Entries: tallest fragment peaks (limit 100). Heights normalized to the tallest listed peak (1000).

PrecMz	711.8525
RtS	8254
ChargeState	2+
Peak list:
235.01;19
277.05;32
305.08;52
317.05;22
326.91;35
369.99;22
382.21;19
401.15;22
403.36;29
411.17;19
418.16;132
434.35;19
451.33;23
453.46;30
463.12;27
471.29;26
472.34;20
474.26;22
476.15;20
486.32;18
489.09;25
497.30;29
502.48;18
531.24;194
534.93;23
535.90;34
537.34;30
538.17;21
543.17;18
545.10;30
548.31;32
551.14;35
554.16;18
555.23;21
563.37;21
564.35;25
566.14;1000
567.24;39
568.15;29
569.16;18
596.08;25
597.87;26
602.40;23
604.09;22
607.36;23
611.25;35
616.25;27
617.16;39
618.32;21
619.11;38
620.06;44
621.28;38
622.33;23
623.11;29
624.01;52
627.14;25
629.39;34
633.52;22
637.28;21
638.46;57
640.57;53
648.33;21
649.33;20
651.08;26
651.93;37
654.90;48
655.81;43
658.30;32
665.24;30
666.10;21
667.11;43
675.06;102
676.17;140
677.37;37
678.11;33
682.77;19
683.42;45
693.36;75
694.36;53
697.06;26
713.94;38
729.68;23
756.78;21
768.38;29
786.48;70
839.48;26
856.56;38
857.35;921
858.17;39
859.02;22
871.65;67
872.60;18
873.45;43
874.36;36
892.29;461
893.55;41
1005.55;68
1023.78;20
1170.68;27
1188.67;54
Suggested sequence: [Delta:H(2)C(2)]-FMILPTGAPSFSE (0.85)
PTMs: an acetaldehyde adduct on the N-terminus
Error: +0.3 ppm
Share of listed intensity explained: 57%
Bonds covered: 7 of 12
Protein's organism: Schizosaccharomyces pombe
Precursor neutral mass: 1421.690 Da
Order not shown by the fragments: F1-M2, P5-G7, P9-S10, S12-E13
Assigned peaks:
y2	235.01
a2	277.05
b2	305.08
y3	382.21
b3	418.16
b4	531.24
y5	566.14
y5 M+1	567.24
y6	637.28
y7-H2O	676.17
b7-H2O	768.38
b7	786.48
b8-H2O	839.48
b8	857.35
b8 M+1	858.17
y9	892.29
y10	1005.55
b11	1188.67

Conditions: The sample was prepared from Schizosaccharomyces pombe OY26. Conditions of this sample: strain: oy26; material: whole cell lysate; extract: in-gel digest with GluC. Cleavage enzyme: Glu-C. MS/MS on LTQ Orbitrap Elite, fragmentation by CID. Expect fragment mass errors of up to 0.5 m/z.